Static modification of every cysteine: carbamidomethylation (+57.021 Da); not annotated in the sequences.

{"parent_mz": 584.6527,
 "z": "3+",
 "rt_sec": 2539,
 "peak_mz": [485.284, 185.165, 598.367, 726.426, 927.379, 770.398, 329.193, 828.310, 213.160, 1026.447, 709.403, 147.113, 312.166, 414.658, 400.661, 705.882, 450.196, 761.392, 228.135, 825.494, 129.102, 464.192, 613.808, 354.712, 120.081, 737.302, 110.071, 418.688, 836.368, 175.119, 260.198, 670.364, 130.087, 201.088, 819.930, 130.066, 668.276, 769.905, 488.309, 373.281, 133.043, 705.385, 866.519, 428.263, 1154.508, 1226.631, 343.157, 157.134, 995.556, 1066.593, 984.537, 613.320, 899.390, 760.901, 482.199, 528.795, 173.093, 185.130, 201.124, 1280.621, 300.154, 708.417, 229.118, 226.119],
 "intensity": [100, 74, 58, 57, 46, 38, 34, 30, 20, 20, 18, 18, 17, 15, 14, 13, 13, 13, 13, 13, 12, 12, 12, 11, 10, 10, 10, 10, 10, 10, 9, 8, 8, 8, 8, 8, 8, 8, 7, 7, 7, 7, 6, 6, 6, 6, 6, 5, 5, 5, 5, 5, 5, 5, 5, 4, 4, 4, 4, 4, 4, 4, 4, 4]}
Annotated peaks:
y1 147.113
y2 260.198
y3 373.281
y4 488.309
y7 866.519
y8 995.556
y9 1066.593
y10 1226.631
y10(2+) 613.808
y11(2+) 670.364
y12(2+) 705.882
y13(2+) 770.398
y14(2+) 819.930
b2 213.160
y1-18 129.102
y1-17 130.087
y13-18(2+) 761.392
a2 185.165
int VEA 300.154
imm(H) 110.071
imm(C(cam)) 133.043
Possible identities:
- LVEALCAEHQIN(deam)LIK	almost certain
Modifications: deamidation on N12
Molecular formula: C77H130N20O24S
Calculated monoisotopic mass: 1750.9288 Da
Explained intensity: 31%
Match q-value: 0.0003
Order taken from the database: H9-I11

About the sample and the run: The biological source of the sample is Scophthalmus maximus. Digest: trypsin. These are HCD spectra acquired on Q Exactive HF.